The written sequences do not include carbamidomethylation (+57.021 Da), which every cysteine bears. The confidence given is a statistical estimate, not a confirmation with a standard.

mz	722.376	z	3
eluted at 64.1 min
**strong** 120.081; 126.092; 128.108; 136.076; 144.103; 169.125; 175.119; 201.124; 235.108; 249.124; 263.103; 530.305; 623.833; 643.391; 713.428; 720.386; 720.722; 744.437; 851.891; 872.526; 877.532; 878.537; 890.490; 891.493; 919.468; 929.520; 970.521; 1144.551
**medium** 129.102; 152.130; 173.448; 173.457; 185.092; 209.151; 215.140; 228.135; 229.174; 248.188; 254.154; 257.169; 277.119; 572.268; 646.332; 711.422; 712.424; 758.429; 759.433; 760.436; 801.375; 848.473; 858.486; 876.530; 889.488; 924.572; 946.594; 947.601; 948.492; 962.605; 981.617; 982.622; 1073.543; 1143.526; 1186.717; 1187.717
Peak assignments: y1 175.119 | y5 530.305 | y6 643.391 | y7 744.437 | y9 929.520 | y12^2+ 623.833 | b2 277.119 | b7 919.468 | b9 1073.543 | a2 249.124 | imm F 120.081 | imm Y 136.076
First choice: FEFRPLEPGYGQTIGNALR
Confidence in the match: 0.90
Alternatives: none close
Explained intensity: 27% | Cleavages seen: 8 of 18 | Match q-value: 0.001

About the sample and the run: Sample details: organism: mouse cecal microbiota; treatment: 100% U-13C glucose labelling; medium: deoxygenated M9 medium with 0.3 g/L sodium thioglycolate; setting: anaerobic incubation. The digestion used trypsin. Fragment spectra were generated by HCD and measured on Orbitrap Fusion Lumos.